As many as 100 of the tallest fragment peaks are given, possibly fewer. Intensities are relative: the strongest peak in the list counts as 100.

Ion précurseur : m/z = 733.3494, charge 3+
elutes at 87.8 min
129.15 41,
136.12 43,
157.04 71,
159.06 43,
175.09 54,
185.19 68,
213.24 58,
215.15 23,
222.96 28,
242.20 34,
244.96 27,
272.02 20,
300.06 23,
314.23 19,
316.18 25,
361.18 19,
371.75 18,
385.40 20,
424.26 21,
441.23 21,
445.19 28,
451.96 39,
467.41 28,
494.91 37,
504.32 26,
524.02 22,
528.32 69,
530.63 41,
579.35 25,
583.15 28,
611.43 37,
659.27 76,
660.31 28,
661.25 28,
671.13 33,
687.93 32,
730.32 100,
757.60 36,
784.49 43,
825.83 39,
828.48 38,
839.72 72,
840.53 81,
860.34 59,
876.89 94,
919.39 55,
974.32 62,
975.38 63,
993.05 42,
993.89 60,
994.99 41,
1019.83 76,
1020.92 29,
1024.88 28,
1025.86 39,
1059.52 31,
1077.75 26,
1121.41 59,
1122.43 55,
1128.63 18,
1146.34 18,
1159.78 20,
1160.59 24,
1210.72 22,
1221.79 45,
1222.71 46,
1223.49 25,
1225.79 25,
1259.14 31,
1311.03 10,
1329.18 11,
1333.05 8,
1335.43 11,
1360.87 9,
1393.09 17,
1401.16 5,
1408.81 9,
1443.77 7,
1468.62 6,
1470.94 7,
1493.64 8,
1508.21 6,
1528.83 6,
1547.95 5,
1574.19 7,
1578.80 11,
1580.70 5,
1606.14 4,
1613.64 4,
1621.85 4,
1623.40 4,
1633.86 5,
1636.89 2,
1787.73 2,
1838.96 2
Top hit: VLTAVHGIQSAFDEAMSYCR
Probability: 0.99
Other candidates: none
Protein's organism: Mus musculus
Neutral mass: 2197.026 Da
Order not fixed by the main ion series: V1-L2, A4-Q9, S10-A11, D13-E14, Y18-C19
Identified fragments:
y1: 175.09
y3: 441.23
y4: 528.32
y5: 659.27
y6: 730.32
y8: 974.32
y9: 1121.41
y18++: 993.89
b2: 213.24
b3: 314.23
b9: 919.39
b14: 1468.62
y1-H2O: 157.04
b10-H2O++: 494.91
b13-H2O++: 661.25
a2: 185.19
immonium Y: 136.12
y5 13C: 660.31

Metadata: Origin (species): Mus musculus. Conditions of this sample: strain: Swiss; material: brain synaptic membrane fraction; time: postnatal day 15. Proteolysis: trypsin. The mass spectrometer used was Orbitrap Fusion, with HCD as the fragmentation method. Fragment masses are of low resolution, good to about 0.5 m/z.